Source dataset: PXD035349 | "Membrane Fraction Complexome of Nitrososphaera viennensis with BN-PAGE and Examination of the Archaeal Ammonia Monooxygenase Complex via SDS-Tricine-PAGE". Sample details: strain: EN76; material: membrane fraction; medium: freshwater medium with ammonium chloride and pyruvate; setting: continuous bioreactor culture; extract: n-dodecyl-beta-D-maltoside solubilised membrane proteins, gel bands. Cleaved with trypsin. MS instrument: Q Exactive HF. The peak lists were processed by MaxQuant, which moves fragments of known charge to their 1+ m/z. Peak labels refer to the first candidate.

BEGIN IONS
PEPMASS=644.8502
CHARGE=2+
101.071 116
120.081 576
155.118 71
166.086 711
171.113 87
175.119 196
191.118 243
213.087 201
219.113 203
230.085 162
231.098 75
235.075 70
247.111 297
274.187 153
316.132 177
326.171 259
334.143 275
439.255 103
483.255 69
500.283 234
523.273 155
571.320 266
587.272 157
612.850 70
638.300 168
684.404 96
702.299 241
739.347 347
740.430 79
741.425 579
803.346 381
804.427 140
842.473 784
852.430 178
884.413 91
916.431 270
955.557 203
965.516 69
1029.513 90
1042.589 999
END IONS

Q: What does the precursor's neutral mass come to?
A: 1287.686 Da, which is the difference m/z − 1.00728 multiplied by 2.

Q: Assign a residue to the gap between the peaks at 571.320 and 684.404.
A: A gap of 113.084 fits leucine or isoleucine (L/I), residue mass 113.084.

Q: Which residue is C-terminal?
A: The residue is arginine (R).

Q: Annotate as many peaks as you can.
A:
175.119 y1 +R
274.187 y2 +V
500.283 y4 +PE
571.320 y5 +A
684.404 y6 +L
741.425 y7 +G
842.473 y8 +T
955.557 y9 +L
1042.589 y10 +S
247.111 b2 +VM[+15.9949]
334.143 b3 +S
483.255 y4-NH3
316.132 b3-H2O
219.113 a2
612.850 p-CH4SO(2+)
171.113 internal GL
235.075 internal M[+15.9949]S
326.171 internal PEV

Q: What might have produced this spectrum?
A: VM[+15.9949]SLTGLAPEVR - 99%